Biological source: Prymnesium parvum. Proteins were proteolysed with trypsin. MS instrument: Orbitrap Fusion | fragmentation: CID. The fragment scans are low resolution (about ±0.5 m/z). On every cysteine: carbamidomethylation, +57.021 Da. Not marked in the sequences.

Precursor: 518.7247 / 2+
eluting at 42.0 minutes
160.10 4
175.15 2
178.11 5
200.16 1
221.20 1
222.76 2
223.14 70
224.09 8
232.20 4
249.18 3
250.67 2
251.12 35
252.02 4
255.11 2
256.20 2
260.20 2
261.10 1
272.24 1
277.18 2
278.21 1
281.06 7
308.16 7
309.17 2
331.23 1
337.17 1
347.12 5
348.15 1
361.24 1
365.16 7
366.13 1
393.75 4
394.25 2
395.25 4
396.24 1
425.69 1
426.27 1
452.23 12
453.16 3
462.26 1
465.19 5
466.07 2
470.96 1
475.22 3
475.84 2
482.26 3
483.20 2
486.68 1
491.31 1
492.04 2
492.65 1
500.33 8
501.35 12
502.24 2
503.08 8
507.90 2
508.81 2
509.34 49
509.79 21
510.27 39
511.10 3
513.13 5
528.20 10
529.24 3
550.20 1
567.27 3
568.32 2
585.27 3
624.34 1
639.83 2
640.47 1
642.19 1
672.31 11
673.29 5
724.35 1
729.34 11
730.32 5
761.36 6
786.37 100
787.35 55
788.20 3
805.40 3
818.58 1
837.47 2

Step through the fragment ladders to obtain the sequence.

The precursor ion at m/z 518.7247 carries charge 2+, so its neutral mass is 1035.435 Da.

y ladder, starting at 19.018 for water plus a proton, read from the C-terminus:
y1 175.15: +156.13 = R
y2 232.20: +57.05 = G
y3 395.25: +163.05 = Y
y4 452.23: +56.98 = G
y5 509.34: +57.11 = G
y6 672.31: +162.97 = Y
y7 729.34: +57.03 = G
y8 786.37: +57.03 = G
From the end of the y ladder to the whole peptide (MH+): 250.07 = tentatively H + L/I, or S + Y, order unknown

The b series goes from the N-terminus, and its starting value is a proton (1.007):
b2 251.12: +250.11 = tentatively H + L/I, or S + Y, order unknown
b3 308.16: +57.04 = G
b4 365.16: +57.00 = G
b5 528.20: +163.04 = Y
b6 585.27: +57.07 = G
b8 805.40: +220.13 = tentatively G + Y, order unknown
How far from the last b ion to MH+ minus water? 213.03 = tentatively G + R, or N + V, order unknown

The steps fix [250.11 Da]GGYGGYGR, where a mass stands for residues that they leave open.

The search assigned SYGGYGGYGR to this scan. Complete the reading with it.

SY weighs 250.095, for the gap of 250.11.
Whole peptide: calculated 1035.441 Da, measured 1035.435.

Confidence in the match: high
Labelled peaks: {"175.15": "y1", "223.14": "a2", "232.20": "y2", "251.12": "b2", "255.11": "y5^2+", "308.16": "b3", "347.12": "b4-H2O", "365.16": "b4", "366.13": "b4 iso1", "393.75": "y8^2+", "395.25": "y3", "396.24": "y3 iso1", "452.23": "y4", "453.16": "y4 iso1", "475.22": "y9^2+", "500.33": "a5", "509.34": "y5", "509.79": "prec-H2O^2+", "528.20": "b5", "529.24": "b5 iso1", "567.27": "b6-H2O", "585.27": "b6", "672.31": "y6", "673.29": "y6 iso1", "729.34": "y7", "730.32": "y7 iso1", "786.37": "y8", "787.35": "y8 iso1", "805.40": "b8"}